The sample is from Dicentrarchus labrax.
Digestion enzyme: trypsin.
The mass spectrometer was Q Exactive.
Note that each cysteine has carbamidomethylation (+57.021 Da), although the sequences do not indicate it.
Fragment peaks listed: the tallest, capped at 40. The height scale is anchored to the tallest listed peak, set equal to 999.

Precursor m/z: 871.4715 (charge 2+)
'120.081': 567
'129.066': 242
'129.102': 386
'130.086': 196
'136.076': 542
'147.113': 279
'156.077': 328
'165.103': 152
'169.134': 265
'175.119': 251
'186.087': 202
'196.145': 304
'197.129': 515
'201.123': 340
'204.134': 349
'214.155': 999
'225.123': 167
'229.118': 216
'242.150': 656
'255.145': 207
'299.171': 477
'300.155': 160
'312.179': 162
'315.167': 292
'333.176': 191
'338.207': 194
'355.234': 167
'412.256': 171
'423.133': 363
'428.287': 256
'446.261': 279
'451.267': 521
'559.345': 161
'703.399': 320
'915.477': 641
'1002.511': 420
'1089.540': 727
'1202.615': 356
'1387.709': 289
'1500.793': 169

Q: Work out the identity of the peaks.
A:
147.113  y1 +K
204.134  y2 +G
333.176  y3 +E
446.261  y4 +L
559.345  y5 +L
703.399  y7 +GS
915.477  y9 +PD
1002.511  y10 +S
1089.540  y11 +S
1387.709  y14 +GQL
1500.793  y15 +I
242.150  b2 +QI
355.234  b3 +I
412.256  b4 +G
129.102  y1-H2O
130.086  y1-NH3
315.167  y3-H2O
225.123  b2-NH3
338.207  b3-NH3
214.155  a2
186.087  internal-GQ
201.123  internal-LS
299.171  internal-IGQ
300.155  internal-LEG

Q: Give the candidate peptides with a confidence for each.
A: QIIGQLSSPDGSLLEGK, near certain